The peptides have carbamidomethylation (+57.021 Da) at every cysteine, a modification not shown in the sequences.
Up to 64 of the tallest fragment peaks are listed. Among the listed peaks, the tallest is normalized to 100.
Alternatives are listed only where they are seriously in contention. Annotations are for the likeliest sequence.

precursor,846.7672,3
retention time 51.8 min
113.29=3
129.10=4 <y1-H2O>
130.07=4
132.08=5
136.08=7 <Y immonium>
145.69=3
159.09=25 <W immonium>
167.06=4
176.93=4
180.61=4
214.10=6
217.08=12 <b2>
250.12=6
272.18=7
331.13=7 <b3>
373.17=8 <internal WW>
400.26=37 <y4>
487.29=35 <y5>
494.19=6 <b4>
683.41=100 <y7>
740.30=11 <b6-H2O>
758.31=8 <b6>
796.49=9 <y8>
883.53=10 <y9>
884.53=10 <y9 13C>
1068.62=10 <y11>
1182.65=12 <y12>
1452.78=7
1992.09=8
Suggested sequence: SENYTYIWWLNGQSLPVSPGVK (confidence 99%)
PTMs: none | Error: +8.1 ppm | Intensity explained: 83% | Backbone bonds with an ion: 11 of 21 | From protein: Pregnancy-specific beta-1-glycoprotein 9 (PSG9, Q00887) | Protein's organism: Homo sapiens | Observed mass: 2537.280 Da

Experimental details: Biological source: Homo sapiens. Enzymatic digestion was performed using trypsin. Peptide fragmentation: HCD.